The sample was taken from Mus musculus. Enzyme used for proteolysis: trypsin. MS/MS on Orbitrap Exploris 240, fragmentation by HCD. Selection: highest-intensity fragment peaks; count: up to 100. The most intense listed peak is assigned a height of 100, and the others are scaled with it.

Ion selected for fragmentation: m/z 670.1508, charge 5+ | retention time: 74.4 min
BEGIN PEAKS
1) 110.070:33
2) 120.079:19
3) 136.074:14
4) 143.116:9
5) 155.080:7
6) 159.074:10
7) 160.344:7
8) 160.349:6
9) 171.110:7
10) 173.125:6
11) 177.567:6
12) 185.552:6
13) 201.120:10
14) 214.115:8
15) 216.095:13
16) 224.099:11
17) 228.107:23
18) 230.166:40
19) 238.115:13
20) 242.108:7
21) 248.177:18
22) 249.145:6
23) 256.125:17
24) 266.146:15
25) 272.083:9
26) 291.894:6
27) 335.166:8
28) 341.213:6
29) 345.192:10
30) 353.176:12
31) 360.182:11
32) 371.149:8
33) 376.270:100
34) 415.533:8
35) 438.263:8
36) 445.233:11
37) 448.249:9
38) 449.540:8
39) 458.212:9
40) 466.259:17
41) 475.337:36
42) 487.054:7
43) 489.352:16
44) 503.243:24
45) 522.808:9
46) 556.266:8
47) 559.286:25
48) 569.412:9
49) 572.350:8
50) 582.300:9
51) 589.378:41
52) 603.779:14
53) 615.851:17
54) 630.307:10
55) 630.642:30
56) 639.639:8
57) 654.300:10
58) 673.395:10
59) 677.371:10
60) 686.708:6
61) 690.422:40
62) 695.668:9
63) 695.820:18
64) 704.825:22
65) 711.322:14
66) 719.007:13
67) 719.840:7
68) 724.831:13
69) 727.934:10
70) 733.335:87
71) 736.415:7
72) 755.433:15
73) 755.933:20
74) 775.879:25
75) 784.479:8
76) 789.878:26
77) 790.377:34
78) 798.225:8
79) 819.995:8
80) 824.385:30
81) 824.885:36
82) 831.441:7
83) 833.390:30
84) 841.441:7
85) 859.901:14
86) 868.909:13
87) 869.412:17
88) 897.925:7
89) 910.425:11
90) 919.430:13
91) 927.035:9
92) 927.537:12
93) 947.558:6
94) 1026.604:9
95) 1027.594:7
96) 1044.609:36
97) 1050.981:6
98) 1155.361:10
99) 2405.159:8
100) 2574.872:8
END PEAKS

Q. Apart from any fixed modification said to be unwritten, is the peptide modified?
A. Yes, it bears a TMT 6/10/11-plex tag on the N-terminus and a TMT 6/10/11-plex tag on K30.

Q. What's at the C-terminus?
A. K = lysine.

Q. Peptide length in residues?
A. Residue count: 30.

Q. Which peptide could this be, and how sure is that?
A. (tmt)-DQGFRGDGGSTTGLSATPPASLPGSLTNVK(tmt) (99%)

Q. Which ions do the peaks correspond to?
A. 120.08: imm(F), 143.12: internal-GL-CO, 155.08: internal-PG, 159.07: internal-TG, 171.11: internal-GL, 173.13: internal-LS-CO, 201.12: internal-LS, 214.12: internal-NV, 216.10: internal-TN, 224.10: internal-PGS-H2O, 230.17: intact tag, 238.12: internal-PAS-H2O, 242.11: internal-PGS, 256.13: internal-PAS, 266.15: internal-PPA, 345.19: b1, 353.18: internal-PPAS, 376.27: y1, 466.26: internal-PPASL, 475.34: y2, 503.24: b7^2, 522.81: y8^2, 572.35: y3-NH3, 589.38: y3, 603.78: b10^2, 654.30: b11^2, 673.40: y4-NH3, 690.42: y4, 695.82: b12-H2O^2, 704.83: b12^2, 733.34: b13^2, 755.43: y13^2, 755.93: y13^2 isotope, 789.88: b14^2, 790.38: b14^2 isotope, 824.39: b15-H2O^2, 824.89: b15-NH3^2, 833.39: b15^2, 859.90: b16-H2O^2, 868.91: b16^2, 869.41: b16^2 isotope, 910.43: b17-H2O^2, 919.43: b17^2, 947.56: y7, 1026.60: y8-H2O, 1044.61: y8

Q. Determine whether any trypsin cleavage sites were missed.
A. The chain stayed uncut after R5, which makes 1.